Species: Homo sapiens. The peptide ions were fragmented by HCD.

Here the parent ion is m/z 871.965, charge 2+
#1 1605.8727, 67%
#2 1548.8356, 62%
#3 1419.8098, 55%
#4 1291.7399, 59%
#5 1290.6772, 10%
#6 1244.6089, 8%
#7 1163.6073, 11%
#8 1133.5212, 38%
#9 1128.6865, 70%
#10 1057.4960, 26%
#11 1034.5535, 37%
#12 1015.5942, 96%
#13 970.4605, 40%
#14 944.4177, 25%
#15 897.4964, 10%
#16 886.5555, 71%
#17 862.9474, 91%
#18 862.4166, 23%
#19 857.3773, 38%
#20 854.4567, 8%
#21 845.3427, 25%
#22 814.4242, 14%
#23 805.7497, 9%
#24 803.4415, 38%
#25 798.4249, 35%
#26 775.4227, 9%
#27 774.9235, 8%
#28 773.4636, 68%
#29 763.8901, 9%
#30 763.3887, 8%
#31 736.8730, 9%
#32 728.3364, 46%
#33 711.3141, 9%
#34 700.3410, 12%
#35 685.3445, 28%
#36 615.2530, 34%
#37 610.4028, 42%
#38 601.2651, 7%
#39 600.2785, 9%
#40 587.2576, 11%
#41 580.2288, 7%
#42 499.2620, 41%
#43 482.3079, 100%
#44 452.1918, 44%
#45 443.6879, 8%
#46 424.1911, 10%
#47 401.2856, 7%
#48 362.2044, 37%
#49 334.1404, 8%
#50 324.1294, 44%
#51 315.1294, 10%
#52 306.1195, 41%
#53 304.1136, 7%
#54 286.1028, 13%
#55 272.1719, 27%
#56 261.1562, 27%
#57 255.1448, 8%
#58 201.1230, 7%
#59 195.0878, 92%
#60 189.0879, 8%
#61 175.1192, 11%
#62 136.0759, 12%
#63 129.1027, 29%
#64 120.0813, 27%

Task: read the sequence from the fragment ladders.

Precursor m/z 871.965 at 2+ works out to 1741.915 Da neutral mass.

For the y series, read from the C-terminus and start from water plus a proton (19.018):
y1 175.1192: +156.1014 = R
y2 272.1719: +97.0527 = P
y4 482.3079: +210.1360 = a gap that could be L/I + P
y5 610.4028: +128.0949 = K
y6 773.4636: +163.0608 = Y
y7 886.5555: +113.0919 = L/I
y8 1015.5942: +129.0387 = E
y9 1128.6865: +113.0923 = L/I
y10 1291.7399: +163.0534 = Y
y11 1419.8098: +128.0699 = Q
y12 1548.8356: +129.0258 = E
y13 1605.8727: +57.0371 = G
Delta mass, final y ion to intact peptide (MH+): 137.05 = H

From the N-terminus, the b series, with one proton (1.007) as its origin:
b2 195.0878: +194.0805 = a gap that could be G + H
b3 324.1294: +129.0416 = E
b4 452.1918: +128.0624 = Q
b5 615.2530: +163.0612 = Y
b6 728.3364: +113.0834 = L/I
b7 857.3773: +129.0409 = E
b8 970.4605: +113.0832 = L/I
b9 1133.5212: +163.0607 = Y

Partial sequence: HGEQYLELYK[gap 210.1360]PR. Read L as L or I.

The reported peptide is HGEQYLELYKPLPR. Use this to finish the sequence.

The gap of 210.1360 is PL, calculated 210.137.
Peptide mass: 1741.915 Da (calculated).

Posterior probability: 99%
What each peak is: immonium Y (136.0759); y1 (175.1192); b2 (195.0878); y2-NH3 (255.1448); y2 (272.1719); b3-H2O (306.1195); int(GEQ) (315.1294); b3 (324.1294); a4 (424.1911); b4 (452.1918); y4 (482.3079); a5 (587.2576); y5 (610.4028); b5 (615.2530); a6 (700.3410); b6-NH3 (711.3141); b6 (728.3364); y6 (773.4636); y12(2+) (774.9235); y12(2+) M+1 (775.4227); y13(2+) (803.4415); b7 (857.3773); parent-H2O(2+) (862.9474); y7 (886.5555); b8 (970.4605); y8 (1015.5942); y9 (1128.6865); b9 (1133.5212); b10-NH3 (1244.6089); y10 (1291.7399); y11 (1419.8098); y12 (1548.8356); y13 (1605.8727)